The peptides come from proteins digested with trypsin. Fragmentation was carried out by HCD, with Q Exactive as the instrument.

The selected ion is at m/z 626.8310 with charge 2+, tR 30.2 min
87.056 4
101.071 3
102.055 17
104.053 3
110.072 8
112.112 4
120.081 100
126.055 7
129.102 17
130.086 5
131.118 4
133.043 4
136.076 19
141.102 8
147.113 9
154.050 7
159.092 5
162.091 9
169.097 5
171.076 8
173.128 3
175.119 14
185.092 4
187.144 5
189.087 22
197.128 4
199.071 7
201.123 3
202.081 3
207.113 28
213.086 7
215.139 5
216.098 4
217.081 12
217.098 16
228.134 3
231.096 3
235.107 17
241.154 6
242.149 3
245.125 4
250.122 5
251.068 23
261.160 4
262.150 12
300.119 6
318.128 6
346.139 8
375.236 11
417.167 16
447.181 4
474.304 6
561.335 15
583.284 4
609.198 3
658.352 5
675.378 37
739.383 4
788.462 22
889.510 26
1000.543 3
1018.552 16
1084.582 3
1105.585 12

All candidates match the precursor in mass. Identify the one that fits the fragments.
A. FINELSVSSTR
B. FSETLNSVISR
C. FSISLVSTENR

(B)

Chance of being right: 99%
What each peak is:
175.119 → y1
262.150 → y2
375.236 → y3
474.304 → y4
561.335 → y5
675.378 → y6
788.462 → y7
889.510 → y8
1018.552 → y9
1105.585 → y10
235.107 → b2
245.125 → y2-NH3
658.352 → y6-NH3
1000.543 → y9-H2O
217.098 → b2-H2O
346.139 → b3-H2O
207.113 → a2
173.128 → internal-IS-CO
187.144 → internal-TL-CO
189.087 → internal-SE-CO
197.128 → internal-TL-H2O
199.071 → internal-SE-H2O
201.123 → internal-IS
202.081 → internal-NS
213.086 → internal-ET-H2O
215.139 → internal-TL
217.081 → internal-SE
228.134 → internal-LN
231.096 → internal-ET
300.119 → internal-SET-H2O
318.128 → internal-SET
87.056 → Imm-N
102.055 → Imm-E
120.081 → Imm-F